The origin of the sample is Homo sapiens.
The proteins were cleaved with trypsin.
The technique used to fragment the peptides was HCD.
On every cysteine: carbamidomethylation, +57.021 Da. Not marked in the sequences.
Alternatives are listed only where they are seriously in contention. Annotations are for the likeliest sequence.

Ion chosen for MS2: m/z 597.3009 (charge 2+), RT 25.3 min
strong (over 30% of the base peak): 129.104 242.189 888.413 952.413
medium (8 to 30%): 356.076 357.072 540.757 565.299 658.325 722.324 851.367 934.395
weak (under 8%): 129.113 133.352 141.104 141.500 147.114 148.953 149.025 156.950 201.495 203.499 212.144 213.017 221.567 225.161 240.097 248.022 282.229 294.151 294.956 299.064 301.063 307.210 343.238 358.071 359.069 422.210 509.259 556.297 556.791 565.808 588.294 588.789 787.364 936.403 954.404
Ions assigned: y1-H2O (129.104) | y8 (952.413) | y8-CH4SO (888.413) | b2 (242.189) | prec-CH4SO(2+) (565.299) | y9(2+) (540.757) | y6 (722.324) | y7 (851.367) | y6-CH4SO (658.325) | y8-H2O (934.395) | prec-NH3(2+) (588.789) | y7-CH4SO (787.364) | y2 (294.151) | prec-H2O(2+) (588.294) | y3 (422.210) | y1 (147.114) | b2-NH3 (225.161) | b3 (343.238)
Candidate: LKTEGNEQM[Oxidation]K
Chance of being right: 99%
Theoretical neutral mass: 1192.5758 Da | Precursor mass error: +9.6 ppm | Matched intensity: 76% | Bond coverage: 7 of 9 | Protein: Small glutamine-rich tetratricopeptide repeat-containing protein alpha (SGTA, O43765)